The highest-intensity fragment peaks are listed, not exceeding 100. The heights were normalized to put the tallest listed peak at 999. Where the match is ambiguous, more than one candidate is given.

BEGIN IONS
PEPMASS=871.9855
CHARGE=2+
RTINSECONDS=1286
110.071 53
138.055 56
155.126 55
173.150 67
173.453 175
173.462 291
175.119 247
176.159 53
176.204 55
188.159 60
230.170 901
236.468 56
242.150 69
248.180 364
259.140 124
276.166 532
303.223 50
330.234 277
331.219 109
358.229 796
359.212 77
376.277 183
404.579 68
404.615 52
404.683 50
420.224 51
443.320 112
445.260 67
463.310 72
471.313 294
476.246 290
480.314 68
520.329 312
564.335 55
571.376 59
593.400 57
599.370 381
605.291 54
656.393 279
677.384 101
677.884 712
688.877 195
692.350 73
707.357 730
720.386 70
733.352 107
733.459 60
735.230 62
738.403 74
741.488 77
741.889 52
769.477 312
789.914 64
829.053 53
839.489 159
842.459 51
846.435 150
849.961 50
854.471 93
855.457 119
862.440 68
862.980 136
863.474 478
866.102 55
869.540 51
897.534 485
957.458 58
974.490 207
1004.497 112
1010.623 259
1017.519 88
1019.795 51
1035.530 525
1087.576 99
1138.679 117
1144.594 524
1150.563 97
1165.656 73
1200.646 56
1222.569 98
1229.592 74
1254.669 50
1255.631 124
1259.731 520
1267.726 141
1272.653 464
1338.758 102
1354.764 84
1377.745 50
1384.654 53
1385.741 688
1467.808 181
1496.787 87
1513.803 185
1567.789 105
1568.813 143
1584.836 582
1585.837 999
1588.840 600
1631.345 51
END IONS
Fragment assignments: y1 175.12, y2 276.17, y4 476.25, y5 605.29, y6 733.35, y7 846.44, y8 974.49, y9 1087.58, y10 1144.59, y11 1272.65, y12 1385.74, b1 358.23, b2 471.31, b3 599.37, b4 656.39, b5 769.48, b6 897.53, b7 1010.62, b8 1138.68, b9 1267.73, b10 1338.76, b11 1467.81, y2-NH3 259.14, y8-NH3 957.46, y11-NH3 1255.63, a1 330.23, a2 443.32, a3 571.38, a6 869.54, precursor-H2O 2+ 862.98, precursor-NH3 2+ 863.47, internal-LQ 242.15, whole tag 230.17
ID: [TMT6plex]-QLQGIQIQEAETR
P(correct): 0.99
Modifications: a TMT 6/10/11-plex tag on the N-terminus
Monoisotopic mass: 1741.9526 Da
Explained intensity: 47%
Cleavages seen: 12 of 12
Measured neutral mass: 1741.956 Da
Order taken from the database: none

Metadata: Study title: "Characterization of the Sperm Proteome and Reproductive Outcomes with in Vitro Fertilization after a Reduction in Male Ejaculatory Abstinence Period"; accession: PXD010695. Sampled organism(s): Homo sapiens. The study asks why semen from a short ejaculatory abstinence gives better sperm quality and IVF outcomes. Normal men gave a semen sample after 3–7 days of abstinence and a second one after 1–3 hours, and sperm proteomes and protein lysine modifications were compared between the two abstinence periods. The sample: material: sperm from semen; clinical group: normal. For digestion, trypsin was used. Measured on Orbitrap Fusion (HCD).